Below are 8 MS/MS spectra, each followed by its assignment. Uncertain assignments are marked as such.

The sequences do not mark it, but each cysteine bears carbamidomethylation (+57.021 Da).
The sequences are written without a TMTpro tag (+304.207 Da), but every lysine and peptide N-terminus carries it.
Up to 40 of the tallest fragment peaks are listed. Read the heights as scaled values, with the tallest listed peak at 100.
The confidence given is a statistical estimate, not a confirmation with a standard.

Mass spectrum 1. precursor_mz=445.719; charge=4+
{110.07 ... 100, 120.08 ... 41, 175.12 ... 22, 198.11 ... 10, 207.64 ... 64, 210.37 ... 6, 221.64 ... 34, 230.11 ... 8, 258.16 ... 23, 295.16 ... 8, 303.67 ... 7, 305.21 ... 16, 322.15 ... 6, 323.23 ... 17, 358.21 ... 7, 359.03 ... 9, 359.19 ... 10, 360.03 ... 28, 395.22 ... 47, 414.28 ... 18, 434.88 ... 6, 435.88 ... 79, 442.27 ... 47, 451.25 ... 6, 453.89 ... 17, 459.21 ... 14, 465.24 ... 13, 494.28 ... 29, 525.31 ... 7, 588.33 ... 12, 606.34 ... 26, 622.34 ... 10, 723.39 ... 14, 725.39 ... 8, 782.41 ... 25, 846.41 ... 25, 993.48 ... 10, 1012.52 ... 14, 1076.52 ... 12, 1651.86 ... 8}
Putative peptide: HM(ox)QEFTQVHM(ox)R (confidence 99%)
PTMs: oxidation on M2 and oxidation on M10
Bond coverage: 8 of 10
Species: Python bivittatus
Precursor neutral mass: 1778.847 Da
Interpreted peaks:
{110.07 ... 100 (imm H), 120.08 ... 41 (imm F), 175.12 ... 22 (y1), 198.11 ... 10 (y3-CH4SO++), 207.64 ... 64 (n/a), 210.37 ... 6 (n/a), 221.64 ... 34 (b1++), 230.11 ... 8 (y3++), 258.16 ... 23 (y2-CH4SO), 295.16 ... 8 (b2++), 303.67 ... 7 (n/a), 305.21 ... 16 (cleaved tag), 322.15 ... 6 (y2), 323.23 ... 17 (n/a), 358.21 ... 7 (n/a), 359.03 ... 9 (n/a), 359.19 ... 10 (b3++), 360.03 ... 28 (n/a), 395.22 ... 47 (y3-CH4SO), 414.28 ... 18 (a1), 434.88 ... 6 (n/a), 435.88 ... 79 (n/a), 442.27 ... 47 (b1), 451.25 ... 6 (n/a), 453.89 ... 17 (n/a), 459.21 ... 14 (y3), 465.24 ... 13 (n/a), 494.28 ... 29 (y4-CH4SO), 525.31 ... 7 (b2-CH4SO), 588.33 ... 12 (n/a), 606.34 ... 26 (n/a), 622.34 ... 10 (y5-CH4SO), 723.39 ... 14 (y6-CH4SO), 725.39 ... 8 (n/a), 782.41 ... 25 (b4-CH4SO), 846.41 ... 25 (b4), 993.48 ... 10 (b5), 1012.52 ... 14 (n/a), 1076.52 ... 12 (b6-H2O), 1651.86 ... 8 (n/a)}

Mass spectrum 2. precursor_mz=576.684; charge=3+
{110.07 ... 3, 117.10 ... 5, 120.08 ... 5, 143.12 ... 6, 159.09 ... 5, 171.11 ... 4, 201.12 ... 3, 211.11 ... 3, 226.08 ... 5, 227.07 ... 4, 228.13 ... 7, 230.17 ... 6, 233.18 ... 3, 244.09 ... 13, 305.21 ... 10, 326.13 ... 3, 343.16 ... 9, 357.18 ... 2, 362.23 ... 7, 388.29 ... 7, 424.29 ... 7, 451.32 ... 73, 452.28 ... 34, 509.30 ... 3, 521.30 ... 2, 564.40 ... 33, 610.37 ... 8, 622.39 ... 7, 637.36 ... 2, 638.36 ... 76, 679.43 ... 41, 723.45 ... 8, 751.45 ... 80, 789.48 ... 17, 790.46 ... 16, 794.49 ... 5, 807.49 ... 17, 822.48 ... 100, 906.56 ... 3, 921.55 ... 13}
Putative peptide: FWLAVQDLK (confidence 99%)
PTMs: only the fixed ones
Bond coverage: 8 of 8
Species: Python bivittatus
Precursor neutral mass: 1727.030 Da
Interpreted peaks:
{110.07 ... 3 (n/a), 117.10 ... 5 (n/a), 120.08 ... 5 (imm F), 143.12 ... 6 (internal AV-CO), 159.09 ... 5 (imm W), 171.11 ... 4 (internal AV), 201.12 ... 3 (n/a), 211.11 ... 3 (n/a), 226.08 ... 5 (n/a), 227.07 ... 4 (n/a), 228.13 ... 7 (internal VQ), 230.17 ... 6 (n/a), 233.18 ... 3 (n/a), 244.09 ... 13 (internal QD), 305.21 ... 10 (cleaved tag), 326.13 ... 3 (n/a), 343.16 ... 9 (internal VQD), 357.18 ... 2 (internal QDL), 362.23 ... 7 (n/a), 388.29 ... 7 (n/a), 424.29 ... 7 (a1), 451.32 ... 73 (y1), 452.28 ... 34 (b1), 509.30 ... 3 (n/a), 521.30 ... 2 (n/a), 564.40 ... 33 (y2), 610.37 ... 8 (a2), 622.39 ... 7 (n/a), 637.36 ... 2 (n/a), 638.36 ... 76 (b2), 679.43 ... 41 (y3), 723.45 ... 8 (a3), 751.45 ... 80 (b3), 789.48 ... 17 (y4-H2O), 790.46 ... 16 (y4-NH3), 794.49 ... 5 (a4), 807.49 ... 17 (y4), 822.48 ... 100 (b4), 906.56 ... 3 (y5), 921.55 ... 13 (b5)}

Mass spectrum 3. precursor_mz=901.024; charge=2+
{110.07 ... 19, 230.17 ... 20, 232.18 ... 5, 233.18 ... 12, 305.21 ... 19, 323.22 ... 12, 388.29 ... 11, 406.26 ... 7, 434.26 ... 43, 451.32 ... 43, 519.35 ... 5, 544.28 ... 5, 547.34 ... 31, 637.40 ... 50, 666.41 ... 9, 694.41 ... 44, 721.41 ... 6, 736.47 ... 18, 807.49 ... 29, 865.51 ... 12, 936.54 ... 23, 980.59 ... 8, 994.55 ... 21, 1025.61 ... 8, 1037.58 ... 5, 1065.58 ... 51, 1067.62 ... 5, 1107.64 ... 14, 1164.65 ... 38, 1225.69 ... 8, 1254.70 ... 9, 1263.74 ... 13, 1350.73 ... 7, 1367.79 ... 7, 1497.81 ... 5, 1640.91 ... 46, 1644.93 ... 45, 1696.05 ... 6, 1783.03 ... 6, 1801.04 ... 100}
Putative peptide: ELFIEEVWK (confidence 99%)
PTMs: only the fixed ones
Bond coverage: 8 of 8
Species: Python bivittatus
Precursor neutral mass: 1800.033 Da
Interpreted peaks:
{110.07 ... 19 (n/a), 230.17 ... 20 (n/a), 232.18 ... 5 (n/a), 233.18 ... 12 (n/a), 305.21 ... 19 (cleaved tag), 323.22 ... 12 (n/a), 388.29 ... 11 (n/a), 406.26 ... 7 (a1), 434.26 ... 43 (b1), 451.32 ... 43 (y1), 519.35 ... 5 (a2), 544.28 ... 5 (n/a), 547.34 ... 31 (b2), 637.40 ... 50 (y2), 666.41 ... 9 (a3), 694.41 ... 44 (b3), 721.41 ... 6 (n/a), 736.47 ... 18 (y3), 807.49 ... 29 (b4), 865.51 ... 12 (y4), 936.54 ... 23 (b5), 980.59 ... 8 (n/a), 994.55 ... 21 (y5), 1025.61 ... 8 (n/a), 1037.58 ... 5 (a6), 1065.58 ... 51 (b6), 1067.62 ... 5 (n/a), 1107.64 ... 14 (y6), 1164.65 ... 38 (b7), 1225.69 ... 8 (n/a), 1254.70 ... 9 (y7), 1263.74 ... 13 (n/a), 1350.73 ... 7 (b8), 1367.79 ... 7 (y8), 1497.81 ... 5 (n/a), 1640.91 ... 46 (n/a), 1644.93 ... 45 (n/a), 1696.05 ... 6 (n/a), 1783.03 ... 6 (n/a), 1801.04 ... 100 (parent)}

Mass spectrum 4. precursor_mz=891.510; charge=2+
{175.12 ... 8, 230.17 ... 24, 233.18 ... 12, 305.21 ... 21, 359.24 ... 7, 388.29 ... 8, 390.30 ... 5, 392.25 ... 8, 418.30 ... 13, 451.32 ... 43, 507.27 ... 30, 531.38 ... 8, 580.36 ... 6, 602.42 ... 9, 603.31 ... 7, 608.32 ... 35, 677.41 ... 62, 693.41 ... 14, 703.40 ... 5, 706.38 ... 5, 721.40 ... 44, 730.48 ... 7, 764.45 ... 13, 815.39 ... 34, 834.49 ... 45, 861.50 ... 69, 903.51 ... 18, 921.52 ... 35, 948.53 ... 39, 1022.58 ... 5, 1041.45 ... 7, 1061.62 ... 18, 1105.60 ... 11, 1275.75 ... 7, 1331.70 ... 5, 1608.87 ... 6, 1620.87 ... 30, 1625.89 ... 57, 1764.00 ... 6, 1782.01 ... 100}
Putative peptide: SDTILSPSPEK (confidence 99%)
PTMs: only the fixed ones
Bond coverage: 10 of 10
Species: Python bivittatus
Precursor neutral mass: 1781.005 Da
Interpreted peaks:
{175.12 ... 8 (n/a), 230.17 ... 24 (n/a), 233.18 ... 12 (n/a), 305.21 ... 21 (cleaved tag), 359.24 ... 7 (n/a), 388.29 ... 8 (n/a), 390.30 ... 5 (n/a), 392.25 ... 8 (b1), 418.30 ... 13 (n/a), 451.32 ... 43 (y1), 507.27 ... 30 (b2), 531.38 ... 8 (n/a), 580.36 ... 6 (y2), 602.42 ... 9 (n/a), 603.31 ... 7 (n/a), 608.32 ... 35 (b3), 677.41 ... 62 (y3), 693.41 ... 14 (a4), 703.40 ... 5 (b4-H2O), 706.38 ... 5 (n/a), 721.40 ... 44 (b4), 730.48 ... 7 (n/a), 764.45 ... 13 (y4), 815.39 ... 34 (n/a), 834.49 ... 45 (b5), 861.50 ... 69 (y5), 903.51 ... 18 (b6-H2O), 921.52 ... 35 (b6), 948.53 ... 39 (y6), 1022.58 ... 5 (n/a), 1041.45 ... 7 (n/a), 1061.62 ... 18 (y7), 1105.60 ... 11 (b8), 1275.75 ... 7 (y9), 1331.70 ... 5 (b10), 1608.87 ... 6 (n/a), 1620.87 ... 30 (n/a), 1625.89 ... 57 (n/a), 1764.00 ... 6 (n/a), 1782.01 ... 100 (parent)}

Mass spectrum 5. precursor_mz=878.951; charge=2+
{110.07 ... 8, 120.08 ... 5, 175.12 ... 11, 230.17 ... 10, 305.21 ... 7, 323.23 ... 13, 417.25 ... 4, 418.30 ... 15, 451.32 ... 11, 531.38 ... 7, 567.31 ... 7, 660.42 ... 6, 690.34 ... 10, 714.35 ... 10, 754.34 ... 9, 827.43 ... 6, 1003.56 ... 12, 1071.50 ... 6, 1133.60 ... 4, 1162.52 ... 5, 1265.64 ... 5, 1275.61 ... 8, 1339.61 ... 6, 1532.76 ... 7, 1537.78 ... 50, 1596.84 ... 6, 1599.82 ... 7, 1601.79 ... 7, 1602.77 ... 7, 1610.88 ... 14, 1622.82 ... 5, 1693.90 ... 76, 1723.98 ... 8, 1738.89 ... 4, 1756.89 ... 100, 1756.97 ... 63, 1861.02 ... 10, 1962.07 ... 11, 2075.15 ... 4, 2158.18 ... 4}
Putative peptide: LIEVEDMMLM(ox)GR (confidence 80%); or other (confidence 20%)
Precursor neutral mass: 1755.887 Da
Interpreted peaks:
{110.07 ... 8 (n/a), 120.08 ... 5 (n/a), 175.12 ... 11 (y1), 230.17 ... 10 (n/a), 305.21 ... 7 (cleaved tag), 323.23 ... 13 (n/a), 417.25 ... 4 (n/a), 418.30 ... 15 (b1), 451.32 ... 11 (n/a), 531.38 ... 7 (b2), 567.31 ... 7 (n/a), 660.42 ... 6 (b3), 690.34 ... 10 (y6-CH4SO), 714.35 ... 10 (n/a), 754.34 ... 9 (y6), 827.43 ... 6 (n/a), 1003.56 ... 12 (b6), 1071.50 ... 6 (n/a), 1133.60 ... 4 (n/a), 1162.52 ... 5 (y10-CH4SO), 1265.64 ... 5 (b8), 1275.61 ... 8 (y11-CH4SO), 1339.61 ... 6 (y11), 1532.76 ... 7 (n/a), 1537.78 ... 50 (n/a), 1596.84 ... 6 (n/a), 1599.82 ... 7 (n/a), 1601.79 ... 7 (n/a), 1602.77 ... 7 (n/a), 1610.88 ... 14 (n/a), 1622.82 ... 5 (n/a), 1693.90 ... 76 (n/a), 1723.98 ... 8 (n/a), 1738.89 ... 4 (n/a), 1756.89 ... 100 (parent), 1756.97 ... 63 (n/a), 1861.02 ... 10 (n/a), 1962.07 ... 11 (n/a), 2075.15 ... 4 (n/a), 2158.18 ... 4 (n/a)}

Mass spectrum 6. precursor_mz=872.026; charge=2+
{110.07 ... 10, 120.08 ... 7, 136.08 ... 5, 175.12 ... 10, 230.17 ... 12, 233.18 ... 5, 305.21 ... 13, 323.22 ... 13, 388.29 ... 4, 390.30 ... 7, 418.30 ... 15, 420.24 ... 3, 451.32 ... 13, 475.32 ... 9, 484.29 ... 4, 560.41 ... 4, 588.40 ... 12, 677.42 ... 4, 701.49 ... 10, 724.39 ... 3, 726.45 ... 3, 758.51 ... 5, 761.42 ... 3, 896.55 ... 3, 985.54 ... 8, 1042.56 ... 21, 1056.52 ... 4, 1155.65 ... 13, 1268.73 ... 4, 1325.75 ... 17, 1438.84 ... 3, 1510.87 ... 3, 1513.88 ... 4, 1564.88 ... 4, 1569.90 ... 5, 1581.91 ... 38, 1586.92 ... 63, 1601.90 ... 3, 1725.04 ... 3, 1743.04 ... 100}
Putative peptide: LGLLGPSGLLGASQR (confidence 90%)
PTMs: only the fixed ones
Bond coverage: 6 of 14
Species: Python bivittatus
Precursor neutral mass: 1742.037 Da
Interpreted peaks:
{110.07 ... 10 (n/a), 120.08 ... 7 (n/a), 136.08 ... 5 (n/a), 175.12 ... 10 (y1), 230.17 ... 12 (n/a), 233.18 ... 5 (n/a), 305.21 ... 13 (cleaved tag), 323.22 ... 13 (n/a), 388.29 ... 4 (n/a), 390.30 ... 7 (a1), 418.30 ... 15 (b1), 420.24 ... 3 (n/a), 451.32 ... 13 (n/a), 475.32 ... 9 (b2), 484.29 ... 4 (n/a), 560.41 ... 4 (a3), 588.40 ... 12 (b3), 677.42 ... 4 (n/a), 701.49 ... 10 (b4), 724.39 ... 3 (n/a), 726.45 ... 3 (n/a), 758.51 ... 5 (b5), 761.42 ... 3 (n/a), 896.55 ... 3 (n/a), 985.54 ... 8 (y10), 1042.56 ... 21 (y11), 1056.52 ... 4 (n/a), 1155.65 ... 13 (y12), 1268.73 ... 4 (y13), 1325.75 ... 17 (y14), 1438.84 ... 3 (n/a), 1510.87 ... 3 (n/a), 1513.88 ... 4 (n/a), 1564.88 ... 4 (n/a), 1569.90 ... 5 (n/a), 1581.91 ... 38 (n/a), 1586.92 ... 63 (n/a), 1601.90 ... 3 (n/a), 1725.04 ... 3 (n/a), 1743.04 ... 100 (parent)}

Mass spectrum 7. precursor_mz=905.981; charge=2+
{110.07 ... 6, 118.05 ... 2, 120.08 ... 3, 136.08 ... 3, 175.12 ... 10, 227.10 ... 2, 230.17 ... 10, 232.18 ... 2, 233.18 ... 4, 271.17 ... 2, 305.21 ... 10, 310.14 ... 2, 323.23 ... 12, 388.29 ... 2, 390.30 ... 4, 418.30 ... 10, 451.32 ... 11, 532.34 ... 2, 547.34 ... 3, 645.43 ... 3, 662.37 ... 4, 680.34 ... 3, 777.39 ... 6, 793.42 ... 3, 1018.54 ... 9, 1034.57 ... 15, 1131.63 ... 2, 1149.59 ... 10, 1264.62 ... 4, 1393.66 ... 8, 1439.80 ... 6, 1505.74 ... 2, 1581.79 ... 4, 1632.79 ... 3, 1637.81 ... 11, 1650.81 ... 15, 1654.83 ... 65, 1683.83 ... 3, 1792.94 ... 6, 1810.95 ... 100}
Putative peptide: IEDDQILSSSMLR (confidence 99%)
PTMs: only the fixed ones
Bond coverage: 7 of 12
Species: Python bivittatus
Precursor neutral mass: 1809.947 Da
Interpreted peaks:
{110.07 ... 6 (n/a), 118.05 ... 2 (n/a), 120.08 ... 3 (n/a), 136.08 ... 3 (n/a), 175.12 ... 10 (y1), 227.10 ... 2 (n/a), 230.17 ... 10 (n/a), 232.18 ... 2 (n/a), 233.18 ... 4 (n/a), 271.17 ... 2 (y2-NH3), 305.21 ... 10 (cleaved tag), 310.14 ... 2 (n/a), 323.23 ... 12 (n/a), 388.29 ... 2 (n/a), 390.30 ... 4 (a1), 418.30 ... 10 (b1), 451.32 ... 11 (n/a), 532.34 ... 2 (n/a), 547.34 ... 3 (b2), 645.43 ... 3 (n/a), 662.37 ... 4 (b3), 680.34 ... 3 (y6), 777.39 ... 6 (b4), 793.42 ... 3 (y7), 1018.54 ... 9 (b6), 1034.57 ... 15 (y9), 1131.63 ... 2 (b7), 1149.59 ... 10 (y10), 1264.62 ... 4 (y11), 1393.66 ... 8 (y12), 1439.80 ... 6 (n/a), 1505.74 ... 2 (b11-H2O), 1581.79 ... 4 (n/a), 1632.79 ... 3 (n/a), 1637.81 ... 11 (n/a), 1650.81 ... 15 (n/a), 1654.83 ... 65 (n/a), 1683.83 ... 3 (n/a), 1792.94 ... 6 (n/a), 1810.95 ... 100 (parent)}

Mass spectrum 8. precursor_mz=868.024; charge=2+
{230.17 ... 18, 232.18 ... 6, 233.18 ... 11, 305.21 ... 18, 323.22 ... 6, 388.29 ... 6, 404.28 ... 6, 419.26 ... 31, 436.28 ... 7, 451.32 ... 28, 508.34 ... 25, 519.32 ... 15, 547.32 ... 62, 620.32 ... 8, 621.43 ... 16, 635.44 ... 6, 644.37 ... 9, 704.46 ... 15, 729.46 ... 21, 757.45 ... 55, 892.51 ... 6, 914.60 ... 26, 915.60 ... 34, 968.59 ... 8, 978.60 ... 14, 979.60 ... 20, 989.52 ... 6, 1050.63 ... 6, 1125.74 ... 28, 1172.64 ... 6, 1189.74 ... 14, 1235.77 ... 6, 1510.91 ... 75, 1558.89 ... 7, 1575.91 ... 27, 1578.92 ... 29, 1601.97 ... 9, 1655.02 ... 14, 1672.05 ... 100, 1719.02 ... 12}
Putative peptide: NQPLPLM(ox)LGK (confidence 99%)
PTMs: oxidation on M7
Bond coverage: 7 of 9
Species: Python bivittatus
Precursor neutral mass: 1734.033 Da
Interpreted peaks:
{230.17 ... 18 (n/a), 232.18 ... 6 (n/a), 233.18 ... 11 (n/a), 305.21 ... 18 (cleaved tag), 323.22 ... 6 (n/a), 388.29 ... 6 (n/a), 404.28 ... 6 (n/a), 419.26 ... 31 (b1), 436.28 ... 7 (n/a), 451.32 ... 28 (y1), 508.34 ... 25 (y2), 519.32 ... 15 (a2), 547.32 ... 62 (b2), 620.32 ... 8 (n/a), 621.43 ... 16 (y3), 635.44 ... 6 (n/a), 644.37 ... 9 (b3), 704.46 ... 15 (y4-CH4SO), 729.46 ... 21 (a4), 757.45 ... 55 (b4), 892.51 ... 6 (n/a), 914.60 ... 26 (y6-CH4SO), 915.60 ... 34 (n/a), 968.59 ... 8 (n/a), 978.60 ... 14 (y6), 979.60 ... 20 (n/a), 989.52 ... 6 (n/a), 1050.63 ... 6 (b7-CH4SO), 1125.74 ... 28 (n/a), 1172.64 ... 6 (n/a), 1189.74 ... 14 (n/a), 1235.77 ... 6 (n/a), 1510.91 ... 75 (n/a), 1558.89 ... 7 (n/a), 1575.91 ... 27 (n/a), 1578.92 ... 29 (n/a), 1601.97 ... 9 (n/a), 1655.02 ... 14 (n/a), 1672.05 ... 100 (n/a), 1719.02 ... 12 (n/a)}

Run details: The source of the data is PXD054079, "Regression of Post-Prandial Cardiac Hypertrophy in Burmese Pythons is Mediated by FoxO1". Material from Python bivittatus was analysed. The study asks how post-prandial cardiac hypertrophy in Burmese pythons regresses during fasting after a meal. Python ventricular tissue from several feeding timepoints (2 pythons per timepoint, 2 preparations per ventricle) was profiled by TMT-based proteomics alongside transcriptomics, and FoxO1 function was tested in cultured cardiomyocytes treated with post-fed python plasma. Digestion: trypsin. Tandem mass spectra were obtained on Q Exactive HF-X. Fragment m/z values are singly charged equivalents where a charge could be assigned, and as recorded otherwise.